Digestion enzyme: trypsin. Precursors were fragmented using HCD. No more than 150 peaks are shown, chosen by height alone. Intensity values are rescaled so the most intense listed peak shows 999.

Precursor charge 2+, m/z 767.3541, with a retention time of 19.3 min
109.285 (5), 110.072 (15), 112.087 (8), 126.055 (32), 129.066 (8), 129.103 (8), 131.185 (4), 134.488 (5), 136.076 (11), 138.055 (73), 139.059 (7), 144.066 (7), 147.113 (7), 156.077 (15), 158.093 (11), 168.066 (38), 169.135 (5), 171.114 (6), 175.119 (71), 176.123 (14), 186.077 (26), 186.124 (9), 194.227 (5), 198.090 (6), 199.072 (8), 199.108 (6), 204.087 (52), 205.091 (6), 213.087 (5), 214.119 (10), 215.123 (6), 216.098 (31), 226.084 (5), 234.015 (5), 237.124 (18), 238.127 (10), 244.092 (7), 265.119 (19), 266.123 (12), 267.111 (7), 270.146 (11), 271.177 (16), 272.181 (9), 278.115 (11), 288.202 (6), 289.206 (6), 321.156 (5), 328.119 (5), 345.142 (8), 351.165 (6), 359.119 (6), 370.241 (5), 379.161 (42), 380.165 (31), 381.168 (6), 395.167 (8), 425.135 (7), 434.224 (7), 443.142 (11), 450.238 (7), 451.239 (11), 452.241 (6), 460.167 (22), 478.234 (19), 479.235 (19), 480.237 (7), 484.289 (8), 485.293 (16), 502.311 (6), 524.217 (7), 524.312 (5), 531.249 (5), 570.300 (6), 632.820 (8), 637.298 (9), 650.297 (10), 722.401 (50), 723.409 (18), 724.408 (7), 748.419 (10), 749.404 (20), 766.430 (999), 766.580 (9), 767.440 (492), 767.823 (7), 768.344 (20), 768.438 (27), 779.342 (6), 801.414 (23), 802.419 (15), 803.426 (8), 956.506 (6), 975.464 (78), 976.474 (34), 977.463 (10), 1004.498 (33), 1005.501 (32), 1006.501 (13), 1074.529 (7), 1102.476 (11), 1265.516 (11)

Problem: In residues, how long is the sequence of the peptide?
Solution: Number of residues: 14.

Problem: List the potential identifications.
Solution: TNEDVPVETDASEK [near certain, 99%]

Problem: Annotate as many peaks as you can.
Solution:
* 129.103 = y1-H2O
* 147.113 = y1
* 198.090 = b2-H2O
* 199.072 = b2-NH3
* 216.098 = b2
* 328.119 = b3-NH3
* 345.142 = b3
* 359.119 = NED internal
* 434.224 = y4
* 443.142 = b4-NH3
* 460.167 = b4
* 479.235 = y9-H2O++
* 650.297 = y6
* 779.342 = y7
* 975.464 = y9
* 976.474 = y9 M+1
* 1074.529 = y10

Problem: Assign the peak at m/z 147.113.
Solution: The ion y1 accounts for m/z 147.113: the last residue (K), charge 1+.

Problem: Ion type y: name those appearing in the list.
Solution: y1, y4, y6, y7, y9 and y10.

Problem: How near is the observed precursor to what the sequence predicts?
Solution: The calculated m/z equals 767.3494; accordingly, the error equals +6.1 ppm.

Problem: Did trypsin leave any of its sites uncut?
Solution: No site was missed.